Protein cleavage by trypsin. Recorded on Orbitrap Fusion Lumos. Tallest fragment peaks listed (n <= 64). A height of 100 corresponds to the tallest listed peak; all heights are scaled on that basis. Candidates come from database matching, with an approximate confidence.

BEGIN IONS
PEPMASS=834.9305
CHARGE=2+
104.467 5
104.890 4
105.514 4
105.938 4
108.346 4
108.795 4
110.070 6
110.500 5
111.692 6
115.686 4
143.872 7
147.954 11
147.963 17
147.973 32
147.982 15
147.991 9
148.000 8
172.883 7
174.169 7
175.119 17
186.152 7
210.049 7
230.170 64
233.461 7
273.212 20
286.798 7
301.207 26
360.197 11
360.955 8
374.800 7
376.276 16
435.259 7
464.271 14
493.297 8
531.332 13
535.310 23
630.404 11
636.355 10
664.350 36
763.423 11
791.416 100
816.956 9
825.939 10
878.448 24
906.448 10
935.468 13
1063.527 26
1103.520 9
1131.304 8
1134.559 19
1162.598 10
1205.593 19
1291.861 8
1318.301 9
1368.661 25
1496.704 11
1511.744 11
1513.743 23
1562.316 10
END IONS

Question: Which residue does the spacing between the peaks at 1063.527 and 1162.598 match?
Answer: The gap equals 99.071 and corresponds to valine (V), which has a residue mass of 99.068.

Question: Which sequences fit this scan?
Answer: (+229.16)-AYAEVDGQVFQGR [very high]

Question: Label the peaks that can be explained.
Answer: y1+ (175.119) | intact tag (230.170) | a1+ (273.212) | b1+ (301.207) | y3+ (360.197) | b2+ (464.271) | b3+ (535.310) | a4+ (636.355) | b4+ (664.350) | b5+ (763.423) | y7+ (791.416) | prec-H2O++ (825.939) | b6+ (878.448) | y8+ (906.448) | b7+ (935.468) | b8+ (1063.527) | y10+ (1134.559) | b9+ (1162.598) | y11+ (1205.593) | y12+ (1368.661)

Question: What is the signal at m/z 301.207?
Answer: m/z 301.207, ion b1+, the first residue (A), charge 1+.

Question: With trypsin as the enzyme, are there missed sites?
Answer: Missed sites: 0.